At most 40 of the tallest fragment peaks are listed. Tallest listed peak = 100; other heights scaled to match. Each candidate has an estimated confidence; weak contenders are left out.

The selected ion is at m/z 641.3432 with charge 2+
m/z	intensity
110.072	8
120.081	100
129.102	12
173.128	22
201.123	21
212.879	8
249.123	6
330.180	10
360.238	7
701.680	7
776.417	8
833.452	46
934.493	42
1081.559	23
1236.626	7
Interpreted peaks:
120.081  F immonium
129.102  y1-H2O
173.128  a2
201.123  b2
249.123  int. FT
330.180  b3-H2O
360.238  y3
776.417  y7
833.452  y8
934.493  y9
1081.559  y10
Best candidate: LSFTGSTEVGRK [90%]
Formula: C55H92N16O19
Matched intensity: 91%
Bonds covered: 5 of 11
Precursor neutral mass: 1280.672 Da
Stretches of unproven order: L1-S2, S6-V9, G10-K12

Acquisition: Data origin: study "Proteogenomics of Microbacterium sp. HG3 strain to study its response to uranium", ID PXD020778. The sample comes from Microbacterium sp. Sample conditions: strain: HG3. The protease used was trypsin. Spectrometer: Q Exactive HF.